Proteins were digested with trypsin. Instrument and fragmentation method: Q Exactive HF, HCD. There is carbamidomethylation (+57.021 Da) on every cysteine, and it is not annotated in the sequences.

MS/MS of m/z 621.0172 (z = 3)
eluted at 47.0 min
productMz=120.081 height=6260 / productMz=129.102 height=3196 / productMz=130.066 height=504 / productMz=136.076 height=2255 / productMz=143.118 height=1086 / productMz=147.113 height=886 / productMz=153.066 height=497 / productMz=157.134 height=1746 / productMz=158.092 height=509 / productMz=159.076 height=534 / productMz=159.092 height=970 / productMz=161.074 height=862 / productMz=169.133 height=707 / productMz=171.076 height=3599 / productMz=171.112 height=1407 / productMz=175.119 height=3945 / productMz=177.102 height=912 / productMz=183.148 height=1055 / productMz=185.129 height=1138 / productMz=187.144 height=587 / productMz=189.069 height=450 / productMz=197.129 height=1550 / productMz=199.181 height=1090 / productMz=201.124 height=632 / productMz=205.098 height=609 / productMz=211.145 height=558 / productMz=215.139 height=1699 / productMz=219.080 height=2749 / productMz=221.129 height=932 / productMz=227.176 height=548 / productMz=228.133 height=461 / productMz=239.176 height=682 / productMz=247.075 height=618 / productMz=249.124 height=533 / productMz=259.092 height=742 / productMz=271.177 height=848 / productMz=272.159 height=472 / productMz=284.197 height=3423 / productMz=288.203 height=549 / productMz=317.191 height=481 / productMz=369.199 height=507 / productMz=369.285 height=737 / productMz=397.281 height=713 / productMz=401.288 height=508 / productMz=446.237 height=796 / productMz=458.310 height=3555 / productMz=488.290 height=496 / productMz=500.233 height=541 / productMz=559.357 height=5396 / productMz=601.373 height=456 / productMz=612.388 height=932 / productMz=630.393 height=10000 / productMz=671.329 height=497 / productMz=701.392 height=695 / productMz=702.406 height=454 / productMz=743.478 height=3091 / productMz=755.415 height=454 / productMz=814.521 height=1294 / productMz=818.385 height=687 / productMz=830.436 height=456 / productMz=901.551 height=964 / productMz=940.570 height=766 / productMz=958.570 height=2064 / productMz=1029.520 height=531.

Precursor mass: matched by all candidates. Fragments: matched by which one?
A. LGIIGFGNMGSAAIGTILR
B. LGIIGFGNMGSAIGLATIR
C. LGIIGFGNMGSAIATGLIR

C, that is, LGIIGFGNMGSAIATGLIR. Match counts for b and y ions: 12 for A, 11 for B and 14 for C.

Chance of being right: 99%
Identified fragments: 120.08 = F immonium; 143.12 = a2; 157.13 = int(AI-CO); 158.09 = y1-NH3; 159.08 = int(SA); 161.07 = int(MG-CO); 171.11 = b2; 175.12 = y1; 177.10 = int(GF-CO); 185.13 = int(AI); 189.07 = int(MG); 199.18 = int(II-CO); 205.10 = int(GF); 227.18 = int(II); 271.18 = y2-NH3; 272.16 = int(SAI); 284.20 = b3; 288.20 = y2; 369.29 = a4; 397.28 = b4; 401.29 = y3; 458.31 = y4; 559.36 = y5; 601.37 = b6; 612.39 = y6-H2O; 630.39 = y6; 743.48 = y7; 755.42 = b8-NH3; 814.52 = y8; 901.55 = y9; 940.57 = y10-H2O; 958.57 = y10; 1029.52 = b11-H2O